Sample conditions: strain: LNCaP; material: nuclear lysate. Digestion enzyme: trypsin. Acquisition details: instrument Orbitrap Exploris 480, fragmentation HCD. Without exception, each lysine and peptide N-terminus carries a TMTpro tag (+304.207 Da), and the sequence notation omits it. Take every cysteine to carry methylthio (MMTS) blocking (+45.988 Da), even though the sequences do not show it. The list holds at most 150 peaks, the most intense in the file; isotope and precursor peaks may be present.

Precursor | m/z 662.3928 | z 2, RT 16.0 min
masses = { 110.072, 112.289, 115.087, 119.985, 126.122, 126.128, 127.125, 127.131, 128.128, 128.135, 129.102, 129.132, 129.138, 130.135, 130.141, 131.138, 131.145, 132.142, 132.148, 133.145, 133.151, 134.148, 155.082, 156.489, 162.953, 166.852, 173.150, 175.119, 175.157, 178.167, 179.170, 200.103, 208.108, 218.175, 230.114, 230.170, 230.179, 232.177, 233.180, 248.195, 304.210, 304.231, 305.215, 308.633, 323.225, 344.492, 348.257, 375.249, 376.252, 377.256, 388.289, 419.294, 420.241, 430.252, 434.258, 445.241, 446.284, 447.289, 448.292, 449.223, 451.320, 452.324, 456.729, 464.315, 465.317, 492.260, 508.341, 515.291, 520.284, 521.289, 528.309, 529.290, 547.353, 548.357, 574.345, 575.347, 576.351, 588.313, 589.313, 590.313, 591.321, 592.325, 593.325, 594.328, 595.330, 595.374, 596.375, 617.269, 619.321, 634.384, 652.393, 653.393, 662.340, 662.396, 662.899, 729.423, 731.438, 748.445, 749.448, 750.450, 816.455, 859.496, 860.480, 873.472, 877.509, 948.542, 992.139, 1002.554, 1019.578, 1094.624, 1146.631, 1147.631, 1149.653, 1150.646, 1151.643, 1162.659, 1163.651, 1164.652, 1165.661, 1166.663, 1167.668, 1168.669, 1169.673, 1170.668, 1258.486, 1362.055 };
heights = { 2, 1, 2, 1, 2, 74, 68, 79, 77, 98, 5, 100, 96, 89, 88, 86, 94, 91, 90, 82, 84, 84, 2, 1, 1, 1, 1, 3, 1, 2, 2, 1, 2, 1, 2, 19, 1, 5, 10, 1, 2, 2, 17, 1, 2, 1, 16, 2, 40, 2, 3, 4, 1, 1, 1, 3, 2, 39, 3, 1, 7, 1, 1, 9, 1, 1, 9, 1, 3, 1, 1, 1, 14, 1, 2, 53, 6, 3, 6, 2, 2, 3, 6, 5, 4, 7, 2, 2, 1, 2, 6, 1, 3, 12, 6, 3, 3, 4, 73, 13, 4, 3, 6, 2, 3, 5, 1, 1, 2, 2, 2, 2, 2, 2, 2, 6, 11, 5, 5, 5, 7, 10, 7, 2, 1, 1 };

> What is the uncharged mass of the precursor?
In daltons, 1322.771, from (m/z − 1.00728) × 2.

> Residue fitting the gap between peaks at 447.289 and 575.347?
For a gap of 128.058, the match is glutamine (Q), with residue mass 128.059.

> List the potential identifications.
AAQPGSGK, 99%

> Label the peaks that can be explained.
129.132 [reporter]; 128.135 [reporter]; 129.138 [reporter]; 131.145 [reporter]; 132.142 [reporter]; 132.148 [reporter]; 130.135 [reporter]; 130.141 [reporter]; 131.138 [reporter]; 134.148 [reporter]; 133.151 [reporter]; 133.145 [reporter]; 127.131 [reporter]; 128.128 [reporter]; 126.128 [reporter]; 749.448 [y5]; 127.125 [reporter]; 575.347 [b3]; 376.252 [b1]; 447.289 [b2]; 305.215 [tag ion]; 348.257 [a1]; 547.353 [a3]; 750.450 [y5 isotope]; 662.396 [precursor 2+]; 508.341 [y2]; 451.320 [y1]; 595.374 [y3]; 576.351 [b3 isotope]; 652.393 [y4]; 860.480 [y6-NH3]; 662.899 [precursor 2+ isotope]; 948.542 [y7]; 419.294 [a2]; 816.455 [b6]; 859.496 [y6-H2O]; 729.423 [b5]; 877.509 [y6]; 448.292 [b2 isotope]; 731.438 [y5-H2O]; 377.256 [b1 isotope]; 155.082 [PG internal]; 873.472 [b7]; 634.384 [y4-H2O]; 596.375 [y3 isotope]; 126.122 [reporter]; 200.103 [AQ internal]; 653.393 [y4 isotope]; 548.357 [a3 isotope]; 452.324 [y1 isotope]; 430.252 [y6-H2O 2+]